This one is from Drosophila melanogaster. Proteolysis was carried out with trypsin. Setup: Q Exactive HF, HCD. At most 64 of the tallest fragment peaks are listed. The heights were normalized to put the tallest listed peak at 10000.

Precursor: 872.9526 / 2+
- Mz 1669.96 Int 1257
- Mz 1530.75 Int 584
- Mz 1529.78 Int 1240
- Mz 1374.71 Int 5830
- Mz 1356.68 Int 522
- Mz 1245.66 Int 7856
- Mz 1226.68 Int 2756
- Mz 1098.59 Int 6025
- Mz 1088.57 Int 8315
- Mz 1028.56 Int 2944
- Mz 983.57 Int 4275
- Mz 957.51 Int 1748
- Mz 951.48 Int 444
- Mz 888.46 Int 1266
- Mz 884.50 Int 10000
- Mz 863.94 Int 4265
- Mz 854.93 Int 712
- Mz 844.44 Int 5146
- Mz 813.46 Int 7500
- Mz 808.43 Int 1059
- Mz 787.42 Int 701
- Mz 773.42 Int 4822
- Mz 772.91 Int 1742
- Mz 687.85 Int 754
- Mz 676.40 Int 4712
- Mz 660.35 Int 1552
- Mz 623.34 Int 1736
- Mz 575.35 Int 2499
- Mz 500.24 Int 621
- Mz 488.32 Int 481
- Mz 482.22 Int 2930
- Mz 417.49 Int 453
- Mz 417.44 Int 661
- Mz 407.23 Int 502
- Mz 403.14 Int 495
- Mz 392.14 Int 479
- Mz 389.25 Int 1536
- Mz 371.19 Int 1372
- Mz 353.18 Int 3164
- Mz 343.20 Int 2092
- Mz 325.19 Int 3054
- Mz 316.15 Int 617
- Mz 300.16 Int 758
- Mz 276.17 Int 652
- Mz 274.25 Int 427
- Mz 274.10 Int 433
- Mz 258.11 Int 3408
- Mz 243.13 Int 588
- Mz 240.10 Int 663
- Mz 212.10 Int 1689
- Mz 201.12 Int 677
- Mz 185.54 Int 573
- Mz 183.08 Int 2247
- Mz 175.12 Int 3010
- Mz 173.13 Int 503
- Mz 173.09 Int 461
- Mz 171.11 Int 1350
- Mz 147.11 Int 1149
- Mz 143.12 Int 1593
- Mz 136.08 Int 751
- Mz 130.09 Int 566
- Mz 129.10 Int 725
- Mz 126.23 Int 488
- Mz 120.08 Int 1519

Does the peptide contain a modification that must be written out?
Modifications to report: none.

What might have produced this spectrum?
EAGLEFDVAHTSVLTR
Confidence: highly likely, 90%

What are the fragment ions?
175.12: y_1, 276.17: y_2, 389.25: y_3, 488.32: y_4, 575.35: y_5, 676.40: y_6, 813.46: y_7, 884.50: y_8, 983.57: y_9, 1098.59: y_10, 1245.66: y_11, 623.34: y_11^2, 1374.71: y_12, 687.85: y_12^2, 772.91: y_14^2, 808.43: y_15^2, 258.11: b_3, 371.19: b_4, 500.24: b_5, 1356.68: y_12-H2O, 183.08: b_2-H2O, 240.10: b_3-H2O, 353.18: b_4-H2O, 482.22: b_5-H2O, 173.09: a_2, 343.20: a_4, 863.94: parent-H2O^2, 143.12: internal GL-CO, 171.11: internal GL, 243.13: internal LE, 300.16: internal GLE, 120.08: F immonium

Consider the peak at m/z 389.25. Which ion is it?
m/z 389.25 is due to y_3, that is, the last 3 residues (LTR), charge 1+.

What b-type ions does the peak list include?
b3, b4 and b5.